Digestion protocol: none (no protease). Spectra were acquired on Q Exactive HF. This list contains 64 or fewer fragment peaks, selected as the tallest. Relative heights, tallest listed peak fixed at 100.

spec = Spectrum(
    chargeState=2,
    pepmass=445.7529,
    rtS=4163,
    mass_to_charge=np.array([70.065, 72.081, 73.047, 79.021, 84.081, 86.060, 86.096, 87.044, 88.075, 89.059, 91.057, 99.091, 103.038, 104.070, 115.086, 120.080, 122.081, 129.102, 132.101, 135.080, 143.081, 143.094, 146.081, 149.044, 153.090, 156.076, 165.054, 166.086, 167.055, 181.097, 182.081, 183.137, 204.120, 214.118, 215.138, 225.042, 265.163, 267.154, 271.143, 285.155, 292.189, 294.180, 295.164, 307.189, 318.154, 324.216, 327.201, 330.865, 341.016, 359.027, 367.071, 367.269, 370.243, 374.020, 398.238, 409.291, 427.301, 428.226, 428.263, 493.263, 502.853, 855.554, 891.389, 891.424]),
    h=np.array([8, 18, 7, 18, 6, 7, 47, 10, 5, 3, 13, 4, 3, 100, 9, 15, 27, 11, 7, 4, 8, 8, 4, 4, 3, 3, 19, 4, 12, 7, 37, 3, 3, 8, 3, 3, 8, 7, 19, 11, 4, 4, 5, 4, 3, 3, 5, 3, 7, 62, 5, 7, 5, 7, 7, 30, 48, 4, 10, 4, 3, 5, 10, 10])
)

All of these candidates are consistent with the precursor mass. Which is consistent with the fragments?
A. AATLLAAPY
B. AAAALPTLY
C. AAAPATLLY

Which one? B, AAAALPTLY. Totals of matched b and y ions: 2 for A, 7 for B and 4 for C.

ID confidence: near certain
Fragment assignments: y(1) (182.081); y(2) (295.164); y(4) (493.263); b(2) (143.081); b(3) (214.118); b(4) (285.155); b(5) (398.238); a(2) (115.086); a(5) (370.243); imm. P (70.065); imm. L/I (86.096)